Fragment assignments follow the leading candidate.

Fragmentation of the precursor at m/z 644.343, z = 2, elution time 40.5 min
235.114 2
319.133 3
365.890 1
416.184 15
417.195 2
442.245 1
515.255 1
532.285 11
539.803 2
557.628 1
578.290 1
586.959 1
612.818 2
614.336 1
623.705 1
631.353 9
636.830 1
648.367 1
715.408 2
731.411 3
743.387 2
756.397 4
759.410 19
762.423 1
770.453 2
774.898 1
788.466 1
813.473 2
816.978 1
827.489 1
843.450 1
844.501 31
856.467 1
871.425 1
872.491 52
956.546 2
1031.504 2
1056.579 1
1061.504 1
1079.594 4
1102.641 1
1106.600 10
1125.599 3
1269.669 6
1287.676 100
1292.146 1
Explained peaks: y2 = 319.133 | y3 = 416.184 | y6 = 756.397 | y7 = 871.425 | b4 = 532.285 | b5 = 631.353 | b6 = 759.410 | b7 = 872.491 | b9 = 1106.600 | b4-NH3 = 515.255 | a6 = 731.411 | a7 = 844.501 | prec = 1287.676 | int(PH) = 235.114 | y3 M+1 = 417.195
Peptide: RIFDVQLPHY
Posterior probability: 99%
Formula: C61H90N16O15
Explained intensity: 84%
Cleavages seen: 7 of 9
Protein match: Prostacyclin synthase (PTGIS, Q16647)
Residues the ladder does not order: R1-F3

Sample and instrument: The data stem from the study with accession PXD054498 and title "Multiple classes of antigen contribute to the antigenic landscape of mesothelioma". The biological material was derived from Homo sapiens. The sample: material: pleural effusion cells; clinical group: epithelioid malignant pleural mesothelioma; extract: HLA class I peptides (W6/32 immunoprecipitation). Digestion enzyme: none used. Acquisition instrument: Bruker Daltonics timsTOF series.